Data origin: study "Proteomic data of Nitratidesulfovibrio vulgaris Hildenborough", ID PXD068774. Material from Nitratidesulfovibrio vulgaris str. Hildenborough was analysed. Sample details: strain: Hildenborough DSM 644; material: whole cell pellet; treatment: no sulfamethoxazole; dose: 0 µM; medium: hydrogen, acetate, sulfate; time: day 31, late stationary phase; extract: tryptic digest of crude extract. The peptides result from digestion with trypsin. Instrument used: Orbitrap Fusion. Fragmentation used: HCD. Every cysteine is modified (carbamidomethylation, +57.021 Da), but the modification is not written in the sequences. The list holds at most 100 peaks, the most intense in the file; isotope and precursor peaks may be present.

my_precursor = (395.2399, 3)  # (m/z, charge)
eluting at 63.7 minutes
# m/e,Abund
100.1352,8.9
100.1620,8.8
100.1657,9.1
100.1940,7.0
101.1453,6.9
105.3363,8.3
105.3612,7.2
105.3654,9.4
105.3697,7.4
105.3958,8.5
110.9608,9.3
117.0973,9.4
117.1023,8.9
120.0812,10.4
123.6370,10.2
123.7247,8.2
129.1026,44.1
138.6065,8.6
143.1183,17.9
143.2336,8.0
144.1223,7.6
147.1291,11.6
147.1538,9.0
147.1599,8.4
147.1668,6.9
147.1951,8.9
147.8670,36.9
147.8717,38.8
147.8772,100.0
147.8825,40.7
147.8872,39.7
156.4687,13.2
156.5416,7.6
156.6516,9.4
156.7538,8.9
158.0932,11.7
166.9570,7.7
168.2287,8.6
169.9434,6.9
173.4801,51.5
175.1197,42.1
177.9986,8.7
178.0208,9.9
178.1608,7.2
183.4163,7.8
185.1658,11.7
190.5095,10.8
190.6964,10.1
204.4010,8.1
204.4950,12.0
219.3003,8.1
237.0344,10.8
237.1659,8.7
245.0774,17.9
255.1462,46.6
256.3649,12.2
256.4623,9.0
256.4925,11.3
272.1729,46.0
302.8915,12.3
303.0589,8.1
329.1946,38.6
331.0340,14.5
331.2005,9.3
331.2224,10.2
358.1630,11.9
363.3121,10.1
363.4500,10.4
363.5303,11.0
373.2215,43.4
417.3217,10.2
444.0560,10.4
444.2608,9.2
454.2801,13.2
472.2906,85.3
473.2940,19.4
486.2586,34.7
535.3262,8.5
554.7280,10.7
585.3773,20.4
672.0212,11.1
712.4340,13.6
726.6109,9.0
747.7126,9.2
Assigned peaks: 175.1197 y1, 272.1729 y2, 373.2215 y3, 472.2906 y4, 585.3773 y5, 486.2586 b4, 712.4340 b6, 158.0932 y1-17, 255.1462 y2-17, 454.2801 y4-18, 358.1630 int DEI, 473.2940 y4 M+1
Proposed peptide: LKDEILVTPR
ID confidence: very strong
Other contenders: none in contention
Modified residues: none | Formula: C53H94N14O16 | Error: +0.5 ppm | Bonds covered: 6 of 9 | Source protein: Phenylacetate-coenzyme A ligase (paaK-3, Q727W9) | Residues: 397-406 | Protein's organism: Nitratidesulfovibrio vulgaris | Order not shown by the fragments: L1-E4